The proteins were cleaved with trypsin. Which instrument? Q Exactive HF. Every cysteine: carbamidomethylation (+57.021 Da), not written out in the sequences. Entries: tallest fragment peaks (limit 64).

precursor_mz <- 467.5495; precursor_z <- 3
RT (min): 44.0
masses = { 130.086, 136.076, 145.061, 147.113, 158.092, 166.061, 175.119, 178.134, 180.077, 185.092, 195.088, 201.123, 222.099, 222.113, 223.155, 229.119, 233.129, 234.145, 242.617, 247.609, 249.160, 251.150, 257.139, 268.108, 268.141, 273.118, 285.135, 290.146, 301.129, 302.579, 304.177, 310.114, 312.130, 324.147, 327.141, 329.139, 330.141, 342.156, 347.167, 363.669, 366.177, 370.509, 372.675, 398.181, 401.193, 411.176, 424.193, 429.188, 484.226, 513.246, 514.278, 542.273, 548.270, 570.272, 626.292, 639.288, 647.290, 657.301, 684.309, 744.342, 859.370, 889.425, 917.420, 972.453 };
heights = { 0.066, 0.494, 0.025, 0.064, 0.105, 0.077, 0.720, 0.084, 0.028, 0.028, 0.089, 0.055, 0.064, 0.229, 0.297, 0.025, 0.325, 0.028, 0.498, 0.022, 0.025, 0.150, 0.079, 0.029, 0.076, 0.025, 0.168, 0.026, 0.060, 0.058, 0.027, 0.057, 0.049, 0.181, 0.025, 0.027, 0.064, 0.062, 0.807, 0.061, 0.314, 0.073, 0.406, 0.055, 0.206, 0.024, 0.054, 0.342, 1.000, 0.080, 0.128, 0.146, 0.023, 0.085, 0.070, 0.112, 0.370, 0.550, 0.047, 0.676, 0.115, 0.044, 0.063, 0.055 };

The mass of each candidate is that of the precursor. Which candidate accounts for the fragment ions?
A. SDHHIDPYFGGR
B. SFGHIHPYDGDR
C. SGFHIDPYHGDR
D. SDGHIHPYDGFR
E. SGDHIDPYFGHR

Candidate C.

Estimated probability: 0.99
Peak assignments: y1 175.12 | y2 290.15 | y3 347.17 | y4 484.23 | y4++ 242.62 | y5 647.29 | y5++ 324.15 | y6 744.34 | y6++ 372.68 | y7 859.37 | y8 972.45 | y9+++ 370.51 | b2 145.06 | b4 429.19 | b5 542.27 | b6 657.30 | b8 917.42 | y1-NH3 158.09 | y2-NH3 273.12 | y3-NH3 330.14 | y6-H2O++ 363.67 | b4-H2O 411.18 | b6-H2O 639.29 | a4 401.19 | a5 514.28 | a8 889.43 | internal HG 195.09 | internal ID-CO 201.12 | internal HI-CO 223.16 | internal ID 229.12 | internal HI 251.15 | internal FH-CO 257.14 | internal FH 285.14 | internal YH 301.13 | internal HGD 310.11 | internal GFH 342.16 | internal HID 366.18 | internal PYH 398.18 | internal FHID 513.25 | Imm-Y 136.08